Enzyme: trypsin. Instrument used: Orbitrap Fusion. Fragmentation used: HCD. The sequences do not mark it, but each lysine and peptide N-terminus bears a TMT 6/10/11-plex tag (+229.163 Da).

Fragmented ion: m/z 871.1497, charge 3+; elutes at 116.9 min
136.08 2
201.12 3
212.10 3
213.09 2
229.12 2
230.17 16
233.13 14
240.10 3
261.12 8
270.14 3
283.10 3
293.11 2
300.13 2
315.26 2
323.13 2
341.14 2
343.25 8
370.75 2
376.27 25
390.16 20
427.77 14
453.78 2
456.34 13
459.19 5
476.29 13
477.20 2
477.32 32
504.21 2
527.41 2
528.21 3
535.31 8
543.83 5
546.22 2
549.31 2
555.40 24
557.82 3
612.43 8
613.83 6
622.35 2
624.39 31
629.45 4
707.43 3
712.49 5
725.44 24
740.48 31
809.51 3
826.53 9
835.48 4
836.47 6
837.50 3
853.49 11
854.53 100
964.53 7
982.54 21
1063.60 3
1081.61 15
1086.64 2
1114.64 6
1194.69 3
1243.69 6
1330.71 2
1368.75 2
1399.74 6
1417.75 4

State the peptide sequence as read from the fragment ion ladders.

Precursor m/z 871.1497, charge 3+, neutral mass 2610.427 Da.

y-ion series, C-terminus onward, starting at 19.018 (water plus a proton):
y1 376.27: +357.25 = K(+229.16)
y2 477.32: +101.05 = T
y3 624.39: +147.07 = F
y4 725.44: +101.05 = T
y5 853.49: +128.05 = Q
y6 982.54: +129.05 = E
y7 1081.61: +99.07 = V
y8 1194.69: +113.08 = L/I
y10 1368.75: +174.06 = a gap, perhaps A + C, or S + S
Subtract the last y ion from the whole peptide (MH+): 1242.68 = unidentified residues

Starting from a proton (1.007), the b series reads from the N-terminus:
b1 343.25: +342.24 = L/I with the terminal +229.16
b2 456.34: +113.09 = L/I
b3 555.40: +99.06 = V
b4 612.43: +57.03 = G
b5 740.48: +128.05 = Q
b6 854.53: +114.05 = N
b8 1114.64: +260.11 = a gap, perhaps L/I + M(+15.99), or P + Y
b9 1243.69: +129.05 = E
b10 1330.71: +87.02 = S
b11 1417.75: +87.04 = S

What the steps support is LLVGQN[gap 260.11]ESSLVEQTFTK; they leave the rest open. L stands for leucine or isoleucine, which have the same mass.

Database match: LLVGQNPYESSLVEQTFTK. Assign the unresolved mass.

The gap of 260.11 is PY, calculated 260.116.
Calculated mass 2610.431 Da; observed 2610.427 Da.

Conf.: almost certain, 99%
Peak identities: y1 +K (376.27), y2 +T (477.32), y3 +F (624.39), y4 +T (725.44), y5 +Q (853.49), y6 +E (982.54), y7 +V (1081.61), y8 +L (1194.69), y10 +SS (1368.75), b1 +L (343.25), b2 +L (456.34), b3 +V (555.40), b4 +G (612.43), b5 +Q (740.48), b6 +N (854.53), b8 +PY (1114.64), b9 +E (1243.69), b10 +S (1330.71), b11 +S (1417.75), y4-H2O (707.43), y5-H2O (835.48), y5-NH3 (836.47), y6-H2O (964.53), y7-H2O (1063.60), b6-NH3 (837.50), b11-H2O (1399.74), a1 (315.26), a3 (527.41), a5 (712.49), a6 (826.53), a8 (1086.64), internal SL (201.12), internal NP (212.10), internal VE (229.12), internal PY-CO (233.13), internal PY (261.12), internal YE (293.11), internal GQN (300.13), internal PYE (390.16), internal PYES (477.20), internal NPYE (504.21), immonium Y (136.08), tag ion (230.17)